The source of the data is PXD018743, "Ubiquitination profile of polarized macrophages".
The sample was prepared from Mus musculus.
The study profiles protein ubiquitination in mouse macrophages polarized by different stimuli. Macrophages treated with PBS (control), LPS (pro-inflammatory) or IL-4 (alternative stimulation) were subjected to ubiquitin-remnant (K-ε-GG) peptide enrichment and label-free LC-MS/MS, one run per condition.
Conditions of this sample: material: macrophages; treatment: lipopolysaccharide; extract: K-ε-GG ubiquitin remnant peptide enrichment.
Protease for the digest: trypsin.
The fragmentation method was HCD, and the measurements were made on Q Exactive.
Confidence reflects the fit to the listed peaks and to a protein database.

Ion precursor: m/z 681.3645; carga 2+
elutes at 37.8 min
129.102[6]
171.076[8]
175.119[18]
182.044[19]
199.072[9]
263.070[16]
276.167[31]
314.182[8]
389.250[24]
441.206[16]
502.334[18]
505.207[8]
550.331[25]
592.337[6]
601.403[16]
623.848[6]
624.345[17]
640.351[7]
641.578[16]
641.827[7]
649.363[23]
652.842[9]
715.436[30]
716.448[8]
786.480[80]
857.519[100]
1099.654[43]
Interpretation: DM[Oxidation]K[GG]AANVLITR (0.99)
PTMs: oxidation on M2 and a diglycine remnant of ubiquitin on K3
Cleavages seen: 10 of 10
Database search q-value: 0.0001
Protein: Cyclin-dependent kinase 9 (Cdk9, Q99J95)
Neutral mass: 1360.714 Da
Explained peaks: 175.119 -> y1 | 199.072 -> b2-CH4SO | 263.070 -> b2 | 276.167 -> y2 | 314.182 -> int K[GG]A | 389.250 -> y3 | 441.206 -> b3-CH4SO | 502.334 -> y4 | 505.207 -> b3 | 550.331 -> y9^2 | 601.403 -> y5 | 623.848 -> y10^2 | 649.363 -> prec-CH4SO^2 | 715.436 -> y6 | 786.480 -> y7 | 857.519 -> y8 | 1099.654 -> y9